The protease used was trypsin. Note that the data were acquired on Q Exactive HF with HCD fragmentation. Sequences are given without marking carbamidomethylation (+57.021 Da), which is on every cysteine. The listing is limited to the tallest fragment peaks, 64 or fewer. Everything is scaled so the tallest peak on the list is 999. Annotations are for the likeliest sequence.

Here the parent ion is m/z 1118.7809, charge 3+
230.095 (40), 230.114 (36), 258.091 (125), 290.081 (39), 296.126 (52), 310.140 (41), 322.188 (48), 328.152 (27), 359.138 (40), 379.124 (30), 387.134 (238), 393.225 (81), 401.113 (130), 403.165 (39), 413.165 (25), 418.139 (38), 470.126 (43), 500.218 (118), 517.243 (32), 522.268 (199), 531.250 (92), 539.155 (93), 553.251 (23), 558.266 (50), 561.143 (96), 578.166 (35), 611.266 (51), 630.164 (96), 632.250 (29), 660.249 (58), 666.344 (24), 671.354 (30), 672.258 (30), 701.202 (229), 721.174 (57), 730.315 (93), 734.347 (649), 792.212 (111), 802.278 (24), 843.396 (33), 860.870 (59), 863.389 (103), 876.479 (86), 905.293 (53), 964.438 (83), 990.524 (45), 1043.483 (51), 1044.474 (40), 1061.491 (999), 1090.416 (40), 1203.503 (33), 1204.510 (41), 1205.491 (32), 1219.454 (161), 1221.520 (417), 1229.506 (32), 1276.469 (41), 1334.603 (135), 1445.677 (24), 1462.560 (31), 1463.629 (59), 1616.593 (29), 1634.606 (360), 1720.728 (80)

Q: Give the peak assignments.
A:
int. PC-CO	230.095
int. PC	258.091
int. EC	290.081
int. PTE-H2O	310.140
y2+	322.188
int. PTE	328.152
int. WGD	359.138
int. PCE	387.134
y3+	393.225
b3+	401.113
int. CEL	403.165
int. PDEA	413.165
int. PCEL	500.218
y4+	522.268
y9++	531.250
b4+	561.143
y10++	611.266
int. PCELC	660.249
b5+	721.174
y6+	734.347
b6+	792.212
y14++	860.870
y7+	863.389
b7+	905.293
y8+	964.438
y9-H2O+	1043.483
y9-NH3+	1044.474
y9+	1061.491
b9+	1090.416
y10-H2O+	1203.503
y10-H2O+ isotope	1204.510
b10+	1219.454
y10+	1221.520
b11+	1276.469
y11+	1334.603
b12+	1462.560
b14-H2O+	1616.593
b14+	1634.606
y14+	1720.728

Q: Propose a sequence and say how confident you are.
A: [-17.0265]-QECCCALKGEGWGDPCELCPTEPDEAFR
Estimated probability: 0.99

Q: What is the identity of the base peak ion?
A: m/z 1061.491, ion y9+, the last 9 residues (PTEPDEAFR), charge 1+.

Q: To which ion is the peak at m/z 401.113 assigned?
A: Ion b3+ is the peak at m/z 401.113: the first 3 residues (QEC), charge 1+.

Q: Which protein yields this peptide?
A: Fibrillin-1 (FBN1, Q9TV36), residues 2081 to 2108 (other genes whose proteins hold it: 8).